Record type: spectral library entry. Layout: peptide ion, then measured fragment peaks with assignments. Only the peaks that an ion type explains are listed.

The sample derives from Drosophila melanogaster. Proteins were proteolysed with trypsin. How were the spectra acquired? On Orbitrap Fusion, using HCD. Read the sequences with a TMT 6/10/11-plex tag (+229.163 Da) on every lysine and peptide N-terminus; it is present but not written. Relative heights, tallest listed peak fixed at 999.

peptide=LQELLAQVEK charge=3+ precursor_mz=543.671
157.13 ... 15 int LA-28
185.13 ... 28 int LA
200.10 ... 109 int AQ
201.12 ... 18 int VE-28
211.11 ... 13 int VE-18
229.12 ... 13 int VE
230.17 ... 159 cleaved tag
244.16 ... 41 y2-18^2+
313.19 ... 13 int LAQ
315.26 ... 23 a1
343.25 ... 82 b1
357.72 ... 90 y4-18^2+
376.27 ... 387 y1
443.32 ... 12 a2
471.31 ... 147 b2
487.31 ... 103 y2-18
505.32 ... 817 y2
572.36 ... 100 a3
600.35 ... 915 b3
604.39 ... 532 y3
685.44 ... 98 a4
695.43 ... 17 b4-18
713.44 ... 999 b4
715.42 ... 137 y4-17
732.44 ... 161 y4
786.45 ... 12 y5-17
798.53 ... 43 a5
803.48 ... 124 y5
826.52 ... 465 b5
869.57 ... 11 a6
897.56 ... 212 b6
916.56 ... 13 y6
997.62 ... 16 a7
1025.62 ... 91 b7
Assignment confidence: 0.99

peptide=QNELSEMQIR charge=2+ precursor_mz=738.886
158.09 ... 182 y1-17
175.12 ... 693 y1
199.07 ... 54 int SE-18
217.08 ... 66 int SE
230.17 ... 999 cleaved tag
244.09 ... 64 int NE
260.11 ... 133 int MQ
271.18 ... 159 y2-17
288.20 ... 126 y2
330.23 ... 335 a1
357.18 ... 56 int NEL
358.23 ... 468 b1
389.15 ... 37 int EMQ
399.23 ... 76 y3-17
416.26 ... 73 y3
444.28 ... 73 a2
472.27 ... 236 b2
476.18 ... 58 int SEMQ
530.27 ... 59 y4-17
547.30 ... 547 y4
573.32 ... 209 a3
601.31 ... 677 b3
676.34 ... 95 y5
686.40 ... 85 a4
714.40 ... 436 b4
729.88 ... 122 p-18^2+
730.37 ... 360 p-17^2+
763.38 ... 256 y6
773.43 ... 53 a5
783.42 ... 164 b5-18
801.43 ... 367 b5
876.46 ... 422 y7
902.48 ... 181 a6
912.46 ... 135 b6-18
913.45 ... 71 b6-17
930.47 ... 952 b6
987.49 ... 43 y8-18
1005.50 ... 202 y8
1033.52 ... 71 a7
1061.51 ... 402 b7
1102.52 ... 104 y9-17
1119.54 ... 529 y9
1161.57 ... 80 a8
1189.57 ... 340 b8
Assignment confidence: 0.99

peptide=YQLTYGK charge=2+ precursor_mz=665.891
136.08 ... 23 imm. Y
214.15 ... 16 int QL-28
230.17 ... 999 cleaved tag
242.15 ... 17 int QL
365.24 ... 212 a1
376.27 ... 157 y1
393.23 ... 410 b1
433.30 ... 350 y2
493.30 ... 114 a2
521.29 ... 566 b2
596.36 ... 342 y3
606.38 ... 131 a3
634.38 ... 296 b3
656.89 ... 43 p-18^2+
657.38 ... 61 p-17^2+
679.40 ... 18 y4-18
697.41 ... 448 y4
707.43 ... 42 a4
717.41 ... 55 b4-18
735.42 ... 287 b4
792.48 ... 14 y5-18
810.49 ... 270 y5
870.49 ... 46 a5
880.48 ... 54 b5-18
898.49 ... 112 b5
920.54 ... 34 y6-18
921.52 ... 77 y6-17
938.55 ... 199 y6
955.51 ... 67 b6
Assignment confidence: 0.99

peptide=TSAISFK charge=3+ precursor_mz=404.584
120.08 ... 367 imm. F
230.17 ... 306 cleaved tag
262.17 ... 18 y2^2+
303.22 ... 47 a1
331.22 ... 176 b1
359.25 ... 26 y1-17
376.27 ... 828 y1
390.25 ... 135 a2
400.24 ... 143 b2-18
418.25 ... 722 b2
461.29 ... 541 a3
471.27 ... 114 b3-18
489.29 ... 999 b3
523.34 ... 307 y2
574.37 ... 78 a4
592.36 ... 38 y3-18
602.37 ... 143 b4
610.37 ... 366 y3
661.41 ... 13 a5
671.39 ... 63 b5-18
689.40 ... 27 b5
Assignment confidence: 0.99

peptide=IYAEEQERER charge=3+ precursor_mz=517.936
136.08 ... 395 imm. Y
158.09 ... 62 y1-17
175.12 ... 666 y1
201.09 ... 53 int AE
207.11 ... 113 int YA-28
230.17 ... 558 cleaved tag
230.63 ... 326 y3^2+
235.11 ... 102 int YA
240.10 ... 93 int EQ-18
258.11 ... 47 int EQ
286.15 ... 123 y2-18
287.13 ... 48 y2-17
295.16 ... 51 y4^2+
304.16 ... 250 y2
315.26 ... 281 a1
343.25 ... 669 b1
350.18 ... 77 y5-18^2+
350.67 ... 95 y5-17^2+
359.19 ... 385 y5^2+
364.15 ... 41 int YAE
414.70 ... 95 y6-18^2+
415.19 ... 34 y6-17^2+
423.71 ... 493 y6^2+
443.24 ... 219 y3-17
460.26 ... 88 y3
478.32 ... 76 a2
488.23 ... 42 y7^2+
506.32 ... 952 b2
511.93 ... 90 p-18^3+
512.27 ... 94 p-17^3+
523.75 ... 116 y8^2+
543.25 ... 47 int EQER
549.36 ... 127 a3
572.28 ... 357 y4-17
577.35 ... 999 b3
589.31 ... 39 y4
596.77 ... 49 y9-17^2+
605.28 ... 543 y9^2+
624.83 ... 144 b8^2+
678.40 ... 176 a4
689.35 ... 78 b9^2+
700.34 ... 326 y5-17
706.40 ... 819 b4
717.36 ... 52 y5
807.45 ... 72 a5
829.38 ... 219 y6-17
835.44 ... 265 b5
846.41 ... 44 y6
958.42 ... 136 y7-17
963.50 ... 47 b6
1029.46 ... 139 y8-17
1046.49 ... 44 y8
1192.52 ... 113 y9-17
1209.55 ... 38 y9
Assignment confidence: 0.99

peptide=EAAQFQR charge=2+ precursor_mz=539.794
120.08 ... 308 imm. F
143.08 ... 13 int AA
157.11 ... 17 y1-18
158.09 ... 105 y1-17
175.12 ... 564 y1
200.10 ... 34 int AQ
230.17 ... 362 cleaved tag
248.14 ... 15 int QF-28
271.14 ... 54 int AAQ
276.13 ... 103 int QF
286.15 ... 149 y2-17
303.18 ... 60 y2
331.22 ... 149 a1
359.21 ... 271 b1
402.25 ... 60 a2
404.19 ... 14 int QFQ
418.21 ... 22 int AAQF
430.25 ... 313 b2
433.22 ... 95 y3-17
450.25 ... 63 y3
473.29 ... 76 a3
501.29 ... 632 b3
530.79 ... 54 p-18^2+
531.28 ... 47 p-17^2+
561.28 ... 31 y4-17
578.30 ... 51 y4
601.35 ... 180 a4
611.33 ... 24 b4-18
612.32 ... 27 b4-17
629.34 ... 999 b4
632.31 ... 14 y5-17
649.34 ... 121 y5
703.35 ... 24 y6-17
720.38 ... 429 y6
748.42 ... 124 a5
759.39 ... 48 b5-17
776.41 ... 284 b5
876.48 ... 41 a6
904.47 ... 78 b6
Assignment confidence: 0.99